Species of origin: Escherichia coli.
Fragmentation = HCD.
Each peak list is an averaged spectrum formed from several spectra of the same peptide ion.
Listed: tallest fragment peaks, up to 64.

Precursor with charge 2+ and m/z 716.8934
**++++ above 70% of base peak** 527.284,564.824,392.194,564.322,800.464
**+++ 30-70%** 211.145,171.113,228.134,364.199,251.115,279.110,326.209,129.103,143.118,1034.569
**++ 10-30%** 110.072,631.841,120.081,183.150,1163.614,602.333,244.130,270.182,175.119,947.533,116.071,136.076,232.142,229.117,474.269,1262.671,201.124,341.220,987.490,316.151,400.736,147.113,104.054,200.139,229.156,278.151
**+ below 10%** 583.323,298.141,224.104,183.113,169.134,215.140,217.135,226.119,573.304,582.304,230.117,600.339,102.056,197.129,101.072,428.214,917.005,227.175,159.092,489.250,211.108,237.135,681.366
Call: AVVESFPTKIEGR, 0.99
Mods: none
Molecular formula: C64H105N17O20
Share of listed intensity explained: 29%
Order not fixed by the main ion series: P7-K9, I10-E11
Peak annotations:
  175.119 y1
  232.142 y2
  474.269 y4
  800.464 y7
  400.736 y7^2
  947.533 y8
  1034.569 y9
  1163.614 y10
  582.304 y10^2
  1262.671 y11
  631.841 y11^2
  681.366 y12^2
  171.113 b2
  270.182 b3
  573.304 y10-18^2
  143.118 a2
  298.141 VES-18 internal
  316.151 VES internal
  102.056 imm. E
  120.081 imm. F